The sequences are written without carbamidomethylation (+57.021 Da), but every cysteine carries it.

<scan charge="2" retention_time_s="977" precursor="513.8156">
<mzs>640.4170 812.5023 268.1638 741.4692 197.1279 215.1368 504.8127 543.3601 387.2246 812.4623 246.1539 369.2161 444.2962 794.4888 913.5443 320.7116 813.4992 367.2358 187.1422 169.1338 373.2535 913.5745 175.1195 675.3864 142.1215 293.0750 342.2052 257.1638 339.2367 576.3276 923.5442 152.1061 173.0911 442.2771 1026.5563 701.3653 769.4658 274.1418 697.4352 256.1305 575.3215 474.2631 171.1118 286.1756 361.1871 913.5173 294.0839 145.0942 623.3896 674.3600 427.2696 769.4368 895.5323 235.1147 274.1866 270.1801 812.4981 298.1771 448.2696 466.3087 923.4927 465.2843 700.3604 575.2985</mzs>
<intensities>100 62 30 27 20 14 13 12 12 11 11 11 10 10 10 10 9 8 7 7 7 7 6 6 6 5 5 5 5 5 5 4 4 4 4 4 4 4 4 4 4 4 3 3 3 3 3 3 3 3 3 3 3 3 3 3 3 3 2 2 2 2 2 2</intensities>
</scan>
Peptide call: LTATPVAVVR
P(correct): 0.90
Mods: none
Calculated monoisotopic mass: 1025.6233 Da
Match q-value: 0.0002
Observed mass: 1025.617 Da
Residues the ladder does not order: none
Matched peaks: 175.1195 y1+ +R, 274.1866 y2+ +V, 373.2535 y3+ +V, 444.2962 y4+ +A, 543.3601 y5+ +V, 640.4170 y6+ +P, 320.7116 y6++, 741.4692 y7+ +T, 812.4981 y8+ +A, 913.5443 y9+ +T, 215.1368 b2+ +LT, 286.1756 b3+ +A, 387.2246 b4+ +T, 257.1638 y2-NH3+, 427.2696 y4-NH3+, 623.3896 y6-NH3+, 794.4888 y8-H2O+, 895.5323 y9-H2O+, 448.2696 y9-H2O++, 197.1279 b2-H2O+, 268.1638 b3-H2O+, 369.2161 b4-H2O+, 187.1422 a2+, 504.8127 prec-H2O++, 171.1118 internal VA, 173.0911 internal TA, 256.1305 internal TAT-H2O, 270.1801 internal VAV, 274.1418 internal TAT, 298.1771 internal TPV, 367.2358 internal PVAV

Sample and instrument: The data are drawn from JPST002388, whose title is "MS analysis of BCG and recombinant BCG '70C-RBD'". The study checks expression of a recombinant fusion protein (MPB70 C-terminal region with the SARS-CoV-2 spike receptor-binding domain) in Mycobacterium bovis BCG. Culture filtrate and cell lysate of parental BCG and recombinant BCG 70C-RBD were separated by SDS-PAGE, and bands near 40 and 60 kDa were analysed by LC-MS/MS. Experimental condition: organism: Mycobacterium bovis BCG; medium: Sauton medium; extract: SDS-PAGE gel band, in-gel trypsin digest. The protease used was trypsin. Spectra were acquired on TripleTOF 5600.